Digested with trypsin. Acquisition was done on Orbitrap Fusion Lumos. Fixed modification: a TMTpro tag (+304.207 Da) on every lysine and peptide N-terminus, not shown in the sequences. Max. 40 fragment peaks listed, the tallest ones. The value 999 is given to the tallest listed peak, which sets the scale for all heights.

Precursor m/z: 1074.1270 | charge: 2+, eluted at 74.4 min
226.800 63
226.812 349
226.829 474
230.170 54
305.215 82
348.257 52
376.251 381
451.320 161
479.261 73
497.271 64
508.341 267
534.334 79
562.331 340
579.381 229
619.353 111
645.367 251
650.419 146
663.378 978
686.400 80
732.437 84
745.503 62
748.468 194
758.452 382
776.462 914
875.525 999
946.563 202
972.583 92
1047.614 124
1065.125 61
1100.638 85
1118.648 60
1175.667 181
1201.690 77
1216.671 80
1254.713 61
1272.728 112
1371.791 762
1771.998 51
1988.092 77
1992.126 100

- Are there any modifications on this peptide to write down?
  Nope.

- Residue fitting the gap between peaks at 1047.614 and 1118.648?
  Delta = 71.034; match: alanine (A) (residue mass 71.037).

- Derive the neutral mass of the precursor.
  Subtract 1.00728 from the m/z and multiply the result by 2: 2146.239 Da.

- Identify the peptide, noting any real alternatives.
  AWTIPVGATAPQAAGK, confident

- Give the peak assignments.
  875.525 y6+
663.378 b3+
776.462 b4+
1371.791 y12+
758.452 b4-H2O+
376.251 b1+
562.331 b2+
508.341 y2+
645.367 b3-H2O+
579.381 y3+
946.563 y7+
748.468 a4+
1175.667 y10+
451.320 y1+
650.419 y4+
1047.614 y8+
1272.728 b10+
972.583 b6+
1100.638 b8+
305.215 intact tag
686.400 y12++
534.334 a2+
1201.690 b9+
497.271 internal-PVGATA
1065.125 parent-H2O++
1254.713 b10-H2O+
1118.648 y9+
348.257 a1+
1771.998 y15+

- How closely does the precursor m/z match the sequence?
  The expected m/z is 1074.1271, making the error -0.1 ppm.